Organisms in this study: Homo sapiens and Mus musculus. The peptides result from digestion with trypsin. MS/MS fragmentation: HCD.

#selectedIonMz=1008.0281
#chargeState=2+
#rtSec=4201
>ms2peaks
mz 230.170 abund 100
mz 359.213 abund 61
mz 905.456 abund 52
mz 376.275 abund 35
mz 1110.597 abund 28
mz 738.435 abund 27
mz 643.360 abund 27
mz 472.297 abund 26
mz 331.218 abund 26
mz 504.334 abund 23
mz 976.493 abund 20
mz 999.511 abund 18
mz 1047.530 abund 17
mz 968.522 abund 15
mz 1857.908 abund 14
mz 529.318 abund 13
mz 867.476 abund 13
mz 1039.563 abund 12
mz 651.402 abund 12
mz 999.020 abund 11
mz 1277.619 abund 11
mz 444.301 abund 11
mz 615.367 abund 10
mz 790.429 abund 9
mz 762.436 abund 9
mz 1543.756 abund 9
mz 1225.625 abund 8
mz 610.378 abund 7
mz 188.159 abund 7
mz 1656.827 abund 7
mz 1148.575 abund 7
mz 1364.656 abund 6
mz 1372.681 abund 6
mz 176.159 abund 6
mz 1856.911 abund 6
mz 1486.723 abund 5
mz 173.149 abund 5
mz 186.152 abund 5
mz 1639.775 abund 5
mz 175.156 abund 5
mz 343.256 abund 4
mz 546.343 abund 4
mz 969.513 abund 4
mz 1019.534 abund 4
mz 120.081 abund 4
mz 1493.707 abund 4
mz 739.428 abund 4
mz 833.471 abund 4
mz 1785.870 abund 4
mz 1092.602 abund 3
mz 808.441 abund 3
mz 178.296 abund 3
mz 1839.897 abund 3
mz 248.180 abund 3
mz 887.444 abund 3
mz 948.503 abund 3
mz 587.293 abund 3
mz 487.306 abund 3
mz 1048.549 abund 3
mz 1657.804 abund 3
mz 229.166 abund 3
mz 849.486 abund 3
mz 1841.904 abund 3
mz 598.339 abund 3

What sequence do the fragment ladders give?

The precursor, m/z 1008.0281 with charge state 2+, has neutral mass 2014.042 Da.

The y-ion series, read from the C-terminus, with a start of 19.018 (water plus a proton):
y1 376.275: +357.257 = K(+229.16)
y2 504.334: +128.059 = Q
y3 651.402: +147.068 = F
y4 738.435: +87.033 = S
y5 867.476: +129.041 = E
y6 968.522: +101.046 = T
y7 1039.563: +71.041 = A
y8 1110.597: +71.034 = A
y9 1225.625: +115.028 = D
y10 1372.681: +147.056 = F
y11 1486.723: +114.042 = N
y12 1543.756: +57.033 = G
y13 1656.827: +113.071 = L/I
Step from the final y ion to the whole peptide (MH+): 358.22 = E with the terminal +229.16

For the b series, read from the N-terminus and start from a proton (1.007):
b1 359.213: +358.206 = E with the terminal +229.16
b2 472.297: +113.084 = L/I
b3 529.318: +57.021 = G
b4 643.360: +114.042 = N
b5 790.429: +147.069 = F
b6 905.456: +115.027 = D
b7 976.493: +71.037 = A
b8 1047.530: +71.037 = A
b9 1148.575: +101.045 = T
b10 1277.619: +129.044 = E
b11 1364.656: +87.037 = S
b13 1639.775: +275.119 = a gap, perhaps F + Q
Taking water and the last b ion from MH+ leaves 357.26 = K(+229.16)

Result: (tmt)-ELGNFDAATESFQK(tmt), 2014.041 Da (calculated). These steps cannot tell L from I.

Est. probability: 99%
Labelled peaks: 230.170 (cleaved tag); 359.213 (b1); 905.456 (b6); 376.275 (y1); 1110.597 (y8); 738.435 (y4); 643.360 (b4); 472.297 (b2); 331.218 (a1); 504.334 (y2); 976.493 (b7); 999.511 (precursor-NH3^2+); 1047.530 (b8); 968.522 (y6); 529.318 (b3); 867.476 (y5); 1039.563 (y7); 651.402 (y3); 999.020 (precursor-H2O^2+); 1277.619 (b10); 444.301 (a2); 615.367 (a4); 790.429 (b5); 762.436 (a5); 1543.756 (y12); 1225.625 (y9); 1656.827 (y13); 1148.575 (b9); 1364.656 (b11); 1372.681 (y10); 1486.723 (y11); 1639.775 (b13); 1019.534 (a8); 120.081 (immonium F); 1493.707 (b12-H2O); 887.444 (b6-H2O); 948.503 (a7); 487.306 (y2-NH3)